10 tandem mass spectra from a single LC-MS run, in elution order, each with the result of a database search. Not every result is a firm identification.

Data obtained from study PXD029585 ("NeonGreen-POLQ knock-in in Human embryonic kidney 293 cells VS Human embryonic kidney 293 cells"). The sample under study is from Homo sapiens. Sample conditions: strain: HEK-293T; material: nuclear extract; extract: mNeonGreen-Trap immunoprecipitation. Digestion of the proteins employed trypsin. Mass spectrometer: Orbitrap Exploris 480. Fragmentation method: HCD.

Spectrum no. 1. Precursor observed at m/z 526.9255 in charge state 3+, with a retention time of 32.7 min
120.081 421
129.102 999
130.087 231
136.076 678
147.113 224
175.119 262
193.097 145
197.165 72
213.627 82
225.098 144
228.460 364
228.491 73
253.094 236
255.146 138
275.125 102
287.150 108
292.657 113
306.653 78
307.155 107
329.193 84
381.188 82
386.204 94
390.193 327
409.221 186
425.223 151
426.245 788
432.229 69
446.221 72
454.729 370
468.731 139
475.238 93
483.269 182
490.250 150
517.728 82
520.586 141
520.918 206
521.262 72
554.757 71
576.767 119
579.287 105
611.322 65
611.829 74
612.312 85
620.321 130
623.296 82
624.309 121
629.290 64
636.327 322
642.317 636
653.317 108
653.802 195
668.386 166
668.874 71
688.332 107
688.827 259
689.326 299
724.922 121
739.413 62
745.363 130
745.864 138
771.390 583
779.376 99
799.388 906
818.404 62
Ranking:
- FRQFGYHDTPGPR at M+1: 99%
Modified residues: none
Calculated monoisotopic mass: 1576.7535 Da
Annotated peaks:
| m/z | ion |
|---|---|
| 120.081 | imm. F |
| 136.076 | imm. Y |
| 175.119 | y1 |
| 213.627 | y4++ |
| 225.098 | internal-HD-CO |
| 253.094 | internal-HD |
| 255.146 | y2-NH3 |
| 287.150 | b2-NH3 |
| 329.193 | y3 |
| 381.188 | y7-H2O++ |
| 390.193 | y7++ |
| 409.221 | y4-NH3 |
| 426.245 | y4 |
| 432.229 | b3 |
| 468.731 | b7++ |
| 517.728 | b8-NH3++ |
| 520.586 | p-H2O+++ |
| 520.918 | p-NH3+++ |
| 576.767 | b9++ |
| 624.309 | y6-H2O |
| 629.290 | y11-NH3++ |
| 636.327 | b5 |
| 642.317 | y6 |
| 653.802 | b11++ |
| 771.390 | a6 |
| 779.376 | y7 |
| 799.388 | b6 |

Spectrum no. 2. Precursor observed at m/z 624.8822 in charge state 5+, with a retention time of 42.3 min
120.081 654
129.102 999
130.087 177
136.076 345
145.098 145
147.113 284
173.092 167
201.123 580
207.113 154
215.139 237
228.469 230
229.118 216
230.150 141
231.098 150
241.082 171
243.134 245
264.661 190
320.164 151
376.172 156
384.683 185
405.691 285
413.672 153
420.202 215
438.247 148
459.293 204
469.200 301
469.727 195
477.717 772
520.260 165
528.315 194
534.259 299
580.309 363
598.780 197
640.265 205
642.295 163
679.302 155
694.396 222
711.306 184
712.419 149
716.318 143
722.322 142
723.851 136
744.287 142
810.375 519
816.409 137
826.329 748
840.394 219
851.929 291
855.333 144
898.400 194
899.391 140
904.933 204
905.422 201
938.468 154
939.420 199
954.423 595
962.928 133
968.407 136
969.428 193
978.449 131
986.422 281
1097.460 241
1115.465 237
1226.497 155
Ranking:
- KTAHNSEADLEESFNEHELEPSS(+79.97)PKSK: 95%
Modified residues: phosphorylation on S23
Calculated monoisotopic mass: 3119.3721 Da
Annotated peaks:
| m/z | ion |
|---|---|
| 120.081 | imm. F |
| 129.102 | y1-H2O |
| 130.087 | y1-NH3 |
| 145.098 | internal-TA-CO |
| 147.113 | y1 |
| 173.092 | internal-TA |
| 201.123 | internal-DL-CO |
| 215.139 | internal-LE-CO |
| 229.118 | internal-DL |
| 230.150 | b2 |
| 243.134 | internal-LE |
| 264.661 | y5-H3PO4++ |
| 320.164 | b6++ |
| 376.172 | b7-NH3++ |
| 384.683 | b7++ |
| 405.691 | y7++ |
| 420.202 | b8++ |
| 438.247 | b4 |
| 459.293 | y4 |
| 469.200 | b9-NH3++ |
| 477.717 | b9++ |
| 528.315 | y5-H3PO4 |
| 534.259 | b10++ |
| 598.780 | b11++ |
| 810.375 | y7 |
| 898.400 | y15++ |
| 939.420 | y8 |
| 954.423 | b9 |
| 962.928 | y16++ |
| 978.449 | y17-H3PO4++ |

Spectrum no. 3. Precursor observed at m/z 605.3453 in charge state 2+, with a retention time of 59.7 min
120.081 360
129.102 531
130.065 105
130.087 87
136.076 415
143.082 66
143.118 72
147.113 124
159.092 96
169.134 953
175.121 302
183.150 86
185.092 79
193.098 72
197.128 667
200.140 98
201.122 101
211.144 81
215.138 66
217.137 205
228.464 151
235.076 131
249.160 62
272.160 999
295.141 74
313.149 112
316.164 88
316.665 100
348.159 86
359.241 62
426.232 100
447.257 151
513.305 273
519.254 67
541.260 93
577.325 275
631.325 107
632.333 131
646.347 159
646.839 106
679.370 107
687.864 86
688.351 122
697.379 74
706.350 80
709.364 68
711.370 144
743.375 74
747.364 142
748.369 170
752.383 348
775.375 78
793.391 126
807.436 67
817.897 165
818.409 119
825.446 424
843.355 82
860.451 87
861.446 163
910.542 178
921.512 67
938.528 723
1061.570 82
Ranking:
- KVGLDPSQLPVG: 75%
Annotated peaks:
| m/z | ion |
|---|---|
| 211.144 | b2-NH3 |
| 272.160 | y3 |
| 295.141 | internal-PSQ-H2O |
| 313.149 | internal-PSQ |
| 426.232 | internal-PSQL |
| 513.305 | b5 |
| 679.370 | b7-H2O |
| 697.379 | b7 |
| 807.436 | b8-H2O |
| 825.446 | b8 |
| 921.512 | b9-NH3 |
| 938.528 | b9 |

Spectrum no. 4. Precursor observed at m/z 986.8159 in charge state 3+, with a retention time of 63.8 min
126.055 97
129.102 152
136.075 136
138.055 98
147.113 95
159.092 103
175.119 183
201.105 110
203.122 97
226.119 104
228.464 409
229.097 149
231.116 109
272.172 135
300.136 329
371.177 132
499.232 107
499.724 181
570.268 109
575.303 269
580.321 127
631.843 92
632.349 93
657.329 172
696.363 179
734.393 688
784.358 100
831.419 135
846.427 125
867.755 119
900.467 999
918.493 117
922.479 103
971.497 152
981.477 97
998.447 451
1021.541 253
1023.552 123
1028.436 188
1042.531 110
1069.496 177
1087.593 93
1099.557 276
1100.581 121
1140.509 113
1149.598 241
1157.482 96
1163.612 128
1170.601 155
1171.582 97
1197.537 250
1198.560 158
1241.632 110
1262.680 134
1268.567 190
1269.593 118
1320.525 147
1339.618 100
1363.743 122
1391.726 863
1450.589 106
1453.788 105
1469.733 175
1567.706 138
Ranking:
- LDGSQRPPAVQLEPMAAGAAPS(+79.97)PGPGPGPR: 99%
Modified residues: phosphorylation on S22
Calculated monoisotopic mass: 2957.4219 Da
Annotated peaks:
| m/z | ion |
|---|---|
| 175.119 | y1 |
| 272.172 | y2 |
| 300.136 | internal-PMA |
| 371.177 | internal-PMAA |
| 499.232 | internal-PMAAGA |
| 499.724 | y10++ |
| 575.303 | b11++ |
| 580.321 | y6 |
| 631.843 | b12++ |
| 632.349 | b12++ 13C |
| 657.329 | b6 |
| 696.363 | b13++ |
| 734.393 | y8 |
| 784.358 | y17++ |
| 900.467 | y10-H3PO4 |
| 922.479 | b9 |
| 971.497 | y11-H3PO4 |
| 998.447 | y10 |
| 1021.541 | b10 |
| 1042.531 | y12-H3PO4 |
| 1069.496 | y11 |
| 1099.557 | y13-H3PO4 |
| 1140.509 | y12 |
| 1149.598 | b11 |
| 1170.601 | y14-H3PO4 |
| 1197.537 | y13 |
| 1241.632 | y15-H3PO4 |
| 1262.680 | b12 |
| 1268.567 | y14 |
| 1339.618 | y15 |
| 1391.726 | b13 |
| 1469.733 | y17-H3PO4 |
| 1567.706 | y17 |

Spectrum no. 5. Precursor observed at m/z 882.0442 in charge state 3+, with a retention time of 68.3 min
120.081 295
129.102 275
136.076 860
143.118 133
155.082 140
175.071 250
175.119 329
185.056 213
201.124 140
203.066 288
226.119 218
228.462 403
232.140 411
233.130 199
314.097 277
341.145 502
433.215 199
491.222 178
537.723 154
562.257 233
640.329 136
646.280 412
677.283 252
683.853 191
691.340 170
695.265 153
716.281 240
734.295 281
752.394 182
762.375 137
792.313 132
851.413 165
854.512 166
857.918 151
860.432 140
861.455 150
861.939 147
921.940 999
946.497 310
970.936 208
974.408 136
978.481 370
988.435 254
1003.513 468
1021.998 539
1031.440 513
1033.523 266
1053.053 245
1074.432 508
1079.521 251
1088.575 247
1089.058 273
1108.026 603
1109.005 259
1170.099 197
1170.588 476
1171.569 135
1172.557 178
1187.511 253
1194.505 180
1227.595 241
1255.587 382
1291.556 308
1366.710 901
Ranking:
- DSEGDSLGARPGLPYGLS(+79.97)DDESGGGR: 98%
Modified residues: phosphorylation on S18
Calculated monoisotopic mass: 2643.1086 Da
Annotated peaks:
| m/z | ion |
|---|---|
| 136.076 | imm. Y |
| 155.082 | internal-PG |
| 175.071 | a2 |
| 175.119 | y1 |
| 185.056 | b2-H2O |
| 201.124 | internal-SL |
| 203.066 | b2 |
| 232.140 | y2 |
| 314.097 | b3-H2O |
| 433.215 | y5 |
| 562.257 | y6 |
| 646.280 | y13-H3PO4++ |
| 677.283 | y7 |
| 695.265 | y13++ |
| 792.313 | y8 |
| 857.918 | y17-H3PO4++ |
| 921.940 | y19-H3PO4++ |
| 970.936 | y19++ |
| 974.408 | y10-H3PO4 |
| 978.481 | y20-H3PO4++ |
| 988.435 | b10 |
| 1021.998 | y21-H3PO4++ |
| 1031.440 | y11-H3PO4 |
| 1079.521 | y22-H3PO4++ |
| 1108.026 | y23-H3PO4++ |
| 1172.557 | y24-H3PO4++ |
| 1194.505 | y12-H3PO4 |
| 1227.595 | a13 |
| 1255.587 | b13 |
| 1291.556 | y13-H3PO4 |

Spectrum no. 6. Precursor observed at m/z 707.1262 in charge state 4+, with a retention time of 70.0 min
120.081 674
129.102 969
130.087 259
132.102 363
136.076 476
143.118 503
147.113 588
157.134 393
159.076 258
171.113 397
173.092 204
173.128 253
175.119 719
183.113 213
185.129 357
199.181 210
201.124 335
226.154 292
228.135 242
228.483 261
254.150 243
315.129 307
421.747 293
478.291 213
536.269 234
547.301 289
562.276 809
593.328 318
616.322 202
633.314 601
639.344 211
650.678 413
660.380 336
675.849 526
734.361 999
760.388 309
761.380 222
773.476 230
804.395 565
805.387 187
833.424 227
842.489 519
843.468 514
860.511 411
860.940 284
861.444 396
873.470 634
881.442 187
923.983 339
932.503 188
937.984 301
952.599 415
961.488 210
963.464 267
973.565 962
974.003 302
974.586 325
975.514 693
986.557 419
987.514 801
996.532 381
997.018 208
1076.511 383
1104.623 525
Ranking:
- RYQVLLSLMLSSQTKDQVTAGAMQR at M+1: 99%
Modified residues: none
Calculated monoisotopic mass: 2823.4735 Da
Annotated peaks:
| m/z | ion |
|---|---|
| 136.076 | imm. Y |
| 173.092 | internal-TA |
| 173.128 | internal-LS-CO |
| 175.119 | y1 |
| 183.113 | internal-LS-H2O |
| 201.124 | internal-LS |
| 228.135 | internal-QV |
| 421.747 | b7-H2O++ |
| 478.291 | b8-H2O++ |
| 547.301 | b4 |
| 562.276 | y5 |
| 633.314 | y6 |
| 660.380 | b5 |
| 734.361 | y7 |
| 804.395 | y15++ |
| 833.424 | y8 |
| 842.489 | b7-H2O |
| 843.468 | b7-NH3 |
| 860.940 | y16++ |
| 861.444 | y16++ 13C |
| 923.983 | b16-NH3++ |
| 932.503 | b16++ |
| 961.488 | y9 |
| 974.003 | y18-H2O++ |
| 996.532 | b17++ |
| 1076.511 | y10 |
| 1104.623 | b9 |

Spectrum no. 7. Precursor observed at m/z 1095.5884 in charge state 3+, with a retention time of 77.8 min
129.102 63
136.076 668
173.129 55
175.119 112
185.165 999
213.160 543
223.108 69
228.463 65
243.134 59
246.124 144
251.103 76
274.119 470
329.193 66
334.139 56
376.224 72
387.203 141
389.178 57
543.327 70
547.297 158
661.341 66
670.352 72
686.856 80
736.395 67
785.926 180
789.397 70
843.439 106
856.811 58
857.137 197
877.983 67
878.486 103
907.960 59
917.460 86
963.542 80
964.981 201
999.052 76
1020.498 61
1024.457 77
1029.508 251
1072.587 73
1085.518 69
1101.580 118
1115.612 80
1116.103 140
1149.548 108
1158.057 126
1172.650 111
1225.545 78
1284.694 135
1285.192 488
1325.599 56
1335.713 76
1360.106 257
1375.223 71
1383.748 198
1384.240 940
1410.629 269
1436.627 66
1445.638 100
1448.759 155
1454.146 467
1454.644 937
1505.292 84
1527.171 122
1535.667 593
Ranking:
- SWLEPTPGALSFAGLPSSRPYGIKPEPLSAR at M+3: 90%
Modified residues: none
Calculated monoisotopic mass: 3280.7244 Da
Annotated peaks:
| m/z | ion |
|---|---|
| 136.076 | imm. Y |
| 175.119 | y1 |
| 246.124 | a2 |
| 274.119 | b2 |
| 387.203 | b3 |
| 543.327 | y5 |
| 785.926 | y14++ |
| 877.983 | y16++ |
| 878.486 | y16++ 13C |
| 1115.612 | y21++ |
| 1284.694 | y25++ |
| 1285.192 | y25++ 13C |
| 1375.223 | y27-NH3++ |
| 1383.748 | y27++ |
| 1384.240 | y27++ 13C |

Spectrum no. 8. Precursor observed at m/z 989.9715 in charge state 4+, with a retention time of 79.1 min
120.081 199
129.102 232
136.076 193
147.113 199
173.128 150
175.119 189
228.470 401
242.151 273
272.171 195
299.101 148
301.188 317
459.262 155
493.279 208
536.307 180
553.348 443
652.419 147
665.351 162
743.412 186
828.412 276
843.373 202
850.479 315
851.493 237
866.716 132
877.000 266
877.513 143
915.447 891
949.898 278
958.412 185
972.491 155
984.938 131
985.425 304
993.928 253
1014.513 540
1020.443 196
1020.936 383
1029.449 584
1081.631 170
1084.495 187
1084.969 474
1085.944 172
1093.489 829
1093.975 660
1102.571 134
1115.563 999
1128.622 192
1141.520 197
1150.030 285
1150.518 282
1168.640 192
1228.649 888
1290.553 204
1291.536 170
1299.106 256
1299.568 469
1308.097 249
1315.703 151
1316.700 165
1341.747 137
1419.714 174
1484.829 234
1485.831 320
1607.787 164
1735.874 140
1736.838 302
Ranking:
- QMENTTSHANSRDNVTEAAQLNDSIITVSYEEFLK at M+1: 85%
Modified residues: none
Calculated monoisotopic mass: 3954.8542 Da
Annotated peaks:
| m/z | ion |
|---|---|
| 120.081 | imm. F |
| 129.102 | y1-H2O |
| 136.076 | imm. Y |
| 147.113 | y1 |
| 242.151 | internal-QL |
| 536.307 | y4 |
| 665.351 | y5 |
| 828.412 | y6 |
| 843.373 | b15++ |
| 915.447 | y7 |
| 949.898 | b17-NH3++ |
| 958.412 | b17++ |
| 984.938 | b18-H2O++ |
| 985.425 | b18-NH3++ |
| 993.928 | b18++ |
| 1014.513 | y8 |
| 1020.443 | b19-H2O++ |
| 1020.936 | b19-NH3++ |
| 1029.449 | b19++ |
| 1084.495 | b20-H2O++ |
| 1084.969 | b20-NH3++ |
| 1093.489 | b20++ |
| 1115.563 | y9 |
| 1141.520 | b21-NH3++ |
| 1150.030 | b21++ |
| 1228.649 | y10 |
| 1299.568 | b24-NH3++ |
| 1308.097 | b24++ |
| 1341.747 | y11 |

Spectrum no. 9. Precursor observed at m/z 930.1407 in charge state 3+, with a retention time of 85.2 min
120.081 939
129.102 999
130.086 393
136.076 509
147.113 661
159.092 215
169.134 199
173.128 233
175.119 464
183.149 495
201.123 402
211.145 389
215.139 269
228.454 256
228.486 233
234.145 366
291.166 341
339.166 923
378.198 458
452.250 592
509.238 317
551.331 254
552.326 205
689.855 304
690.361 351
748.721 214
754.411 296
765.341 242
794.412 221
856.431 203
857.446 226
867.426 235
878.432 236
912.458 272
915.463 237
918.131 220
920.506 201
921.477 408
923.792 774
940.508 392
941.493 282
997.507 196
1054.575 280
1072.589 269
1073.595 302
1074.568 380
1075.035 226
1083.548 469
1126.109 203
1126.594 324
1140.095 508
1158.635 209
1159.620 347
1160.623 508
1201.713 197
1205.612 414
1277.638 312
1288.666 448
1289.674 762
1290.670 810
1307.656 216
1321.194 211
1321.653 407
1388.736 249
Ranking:
- ELWDRLQIPEEEREAVATIMSGSK at M+1: 90%
Modified residues: none
Calculated monoisotopic mass: 2786.3909 Da
Annotated peaks:
| m/z | ion |
|---|---|
| 129.102 | y1-H2O |
| 130.086 | y1-NH3 |
| 147.113 | y1 |
| 159.092 | imm. W |
| 215.139 | a2 |
| 234.145 | y2 |
| 291.166 | y3 |
| 378.198 | y4 |
| 509.238 | y5 |
| 689.855 | y13++ |
| 690.361 | y13++ 13C |
| 794.412 | y8 |
| 867.426 | y16++ |
| 912.458 | b14++ |
| 915.463 | y17-NH3++ |
| 923.792 | p-H2O+++ |
| 941.493 | b7 |
| 997.507 | b16++ |
| 1054.575 | b8 |
| 1075.035 | b18-NH3++ |
| 1083.548 | b18++ |
| 1140.095 | b19++ |
| 1205.612 | b20++ |
| 1277.638 | b22++ |

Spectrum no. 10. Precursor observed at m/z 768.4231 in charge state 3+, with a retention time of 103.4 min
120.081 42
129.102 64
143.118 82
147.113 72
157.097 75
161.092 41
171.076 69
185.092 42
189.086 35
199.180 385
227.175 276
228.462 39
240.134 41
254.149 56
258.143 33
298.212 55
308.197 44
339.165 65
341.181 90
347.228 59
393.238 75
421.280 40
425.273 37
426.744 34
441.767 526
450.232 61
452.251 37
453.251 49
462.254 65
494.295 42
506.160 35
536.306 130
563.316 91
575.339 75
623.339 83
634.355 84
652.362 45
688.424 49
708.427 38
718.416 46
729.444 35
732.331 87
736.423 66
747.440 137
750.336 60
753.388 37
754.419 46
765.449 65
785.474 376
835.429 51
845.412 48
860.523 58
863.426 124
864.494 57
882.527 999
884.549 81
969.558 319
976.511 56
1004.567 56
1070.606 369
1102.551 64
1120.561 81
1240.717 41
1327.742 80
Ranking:
- LIASS(+79.97)PTLISGITSPPLLDSIK: 80%
- LIAS(+79.97)SPTLISGITSPPLLDSIK: 20%
Annotated peaks for the leading candidate:
| m/z | ion |
|---|---|
| 129.102 | y1-H2O |
| 147.113 | y1 |
| 157.097 | internal-SP-CO |
| 161.092 | internal-TS-CO |
| 171.076 | internal-TS-H2O |
| 185.092 | internal-SP |
| 189.086 | internal-TS |
| 199.180 | a2 |
| 227.175 | b2 |
| 240.134 | internal-ISG-H2O |
| 258.143 | internal-ISG |
| 298.212 | b3 |
| 308.197 | internal-PPL |
| 347.228 | y3 |
| 393.238 | y7++ |
| 421.280 | internal-PPLL |
| 425.273 | internal-PTLI |
| 441.767 | y8++ |
| 462.254 | y4 |
| 536.306 | internal-PPLLD |
| 575.339 | y5 |
| 623.339 | internal-PPLLDS |
| 652.362 | b7-H3PO4 |
| 688.424 | y6 |
| 732.331 | b7-H2O |
| 750.336 | b7 |
| 765.449 | b8-H3PO4 |
| 785.474 | y7 |
| 835.429 | a8 |
| 845.412 | b8-H2O |
| 863.426 | b8 |
| 882.527 | y8 |
| 969.558 | y9 |
| 976.511 | b9 |
| 1070.606 | y10 |
| 1102.551 | b11-H2O |
| 1120.561 | b11 |
| 1240.717 | y12 |
| 1327.742 | y13 |